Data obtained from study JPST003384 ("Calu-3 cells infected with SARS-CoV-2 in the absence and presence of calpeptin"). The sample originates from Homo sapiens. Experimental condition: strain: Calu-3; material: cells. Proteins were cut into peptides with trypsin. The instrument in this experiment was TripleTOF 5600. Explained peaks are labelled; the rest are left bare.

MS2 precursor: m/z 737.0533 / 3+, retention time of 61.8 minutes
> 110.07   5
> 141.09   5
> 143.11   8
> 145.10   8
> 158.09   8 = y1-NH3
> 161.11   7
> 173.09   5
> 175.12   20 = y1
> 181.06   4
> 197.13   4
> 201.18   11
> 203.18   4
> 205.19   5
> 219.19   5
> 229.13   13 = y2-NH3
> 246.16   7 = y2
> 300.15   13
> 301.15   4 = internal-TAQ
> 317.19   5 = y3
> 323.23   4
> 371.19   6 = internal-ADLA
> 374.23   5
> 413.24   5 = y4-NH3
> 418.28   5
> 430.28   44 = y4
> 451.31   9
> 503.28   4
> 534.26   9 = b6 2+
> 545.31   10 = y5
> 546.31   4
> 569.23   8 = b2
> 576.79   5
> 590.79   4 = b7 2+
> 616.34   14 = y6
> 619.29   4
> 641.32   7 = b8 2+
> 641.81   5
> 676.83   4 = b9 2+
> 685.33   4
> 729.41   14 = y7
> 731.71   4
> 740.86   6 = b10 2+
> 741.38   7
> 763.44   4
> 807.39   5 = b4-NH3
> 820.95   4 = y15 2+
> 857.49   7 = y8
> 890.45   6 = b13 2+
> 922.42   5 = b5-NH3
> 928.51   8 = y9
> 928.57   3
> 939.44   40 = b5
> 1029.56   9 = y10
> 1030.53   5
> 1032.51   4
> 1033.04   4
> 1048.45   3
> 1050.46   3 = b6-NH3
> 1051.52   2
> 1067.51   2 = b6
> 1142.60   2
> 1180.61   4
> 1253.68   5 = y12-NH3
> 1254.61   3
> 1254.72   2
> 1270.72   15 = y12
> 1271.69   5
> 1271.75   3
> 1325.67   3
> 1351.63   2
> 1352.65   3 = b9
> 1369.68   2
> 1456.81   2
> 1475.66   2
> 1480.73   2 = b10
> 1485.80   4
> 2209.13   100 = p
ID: (itraq8)-C(mmts)DRVDQLTAQLADLAAR (prob. 99%)
PTMs: an iTRAQ 8-plex tag on the N-terminus and methylthio (MMTS) blocking on C1 | Formula: C84[13C]7H157N28[15N]O30S2 | Calculated mass: 2208.1298 Da | Precursor error: +3.8 ppm | Cleavages seen: 13 of 16 | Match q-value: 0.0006 | Observed mass: 2208.138 Da